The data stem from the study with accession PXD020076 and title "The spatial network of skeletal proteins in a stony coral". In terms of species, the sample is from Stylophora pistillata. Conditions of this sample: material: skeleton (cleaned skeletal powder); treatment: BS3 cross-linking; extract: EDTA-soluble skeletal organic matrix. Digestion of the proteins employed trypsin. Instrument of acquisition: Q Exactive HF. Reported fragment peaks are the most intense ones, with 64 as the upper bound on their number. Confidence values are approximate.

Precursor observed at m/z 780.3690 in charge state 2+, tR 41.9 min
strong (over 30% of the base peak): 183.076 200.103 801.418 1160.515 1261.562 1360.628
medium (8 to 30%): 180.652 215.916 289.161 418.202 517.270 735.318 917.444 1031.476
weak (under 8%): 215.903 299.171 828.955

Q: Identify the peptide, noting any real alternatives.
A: AQVTEDDGQVVENR
Probability: 0.99
Alternative assignments: none found

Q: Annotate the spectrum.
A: b2 (200.103) | b2-NH3 (183.076) | y11 (1261.562) | y12 (1360.628) | y10 (1160.515) | y7 (801.418) | y9 (1031.476) | y4 (517.270) | y3 (418.202) | y2 (289.161) | b3 (299.171)

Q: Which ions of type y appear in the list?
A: y2, y3, y4, y7, y9, y10, y11 and y12.